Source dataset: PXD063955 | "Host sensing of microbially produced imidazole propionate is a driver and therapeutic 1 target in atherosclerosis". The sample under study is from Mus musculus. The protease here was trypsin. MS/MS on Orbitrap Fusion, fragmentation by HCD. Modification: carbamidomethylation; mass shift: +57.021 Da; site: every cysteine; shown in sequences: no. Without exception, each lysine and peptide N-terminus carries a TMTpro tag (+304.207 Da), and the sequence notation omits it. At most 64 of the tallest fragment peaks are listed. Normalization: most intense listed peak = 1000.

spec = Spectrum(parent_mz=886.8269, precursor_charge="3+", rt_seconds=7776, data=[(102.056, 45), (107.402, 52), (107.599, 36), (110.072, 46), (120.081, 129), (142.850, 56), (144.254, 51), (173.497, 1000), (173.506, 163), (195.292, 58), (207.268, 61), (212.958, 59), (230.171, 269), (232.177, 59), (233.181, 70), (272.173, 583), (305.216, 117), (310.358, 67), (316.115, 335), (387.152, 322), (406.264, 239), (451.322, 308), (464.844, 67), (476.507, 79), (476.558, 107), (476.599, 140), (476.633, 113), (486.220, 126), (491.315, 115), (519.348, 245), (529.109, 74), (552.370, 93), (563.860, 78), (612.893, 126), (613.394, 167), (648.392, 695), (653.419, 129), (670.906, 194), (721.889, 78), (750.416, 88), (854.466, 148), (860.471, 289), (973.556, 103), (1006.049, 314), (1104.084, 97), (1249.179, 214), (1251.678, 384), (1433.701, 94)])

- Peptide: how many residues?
  A total of 15 residues.

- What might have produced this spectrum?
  {"TLEPDLTEDDVENKK": "confident"}

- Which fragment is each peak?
  102.06 (immonium E), 305.22 (tag ion), 406.26 (b1+), 451.32 (y1+), 519.35 (b2+), 563.86 (y4++), 613.39 (y5++), 648.39 (b3+), 670.91 (y6++), 860.47 (b5+), 973.56 (b6+), 1006.05 (y12++), 1433.70 (b10+)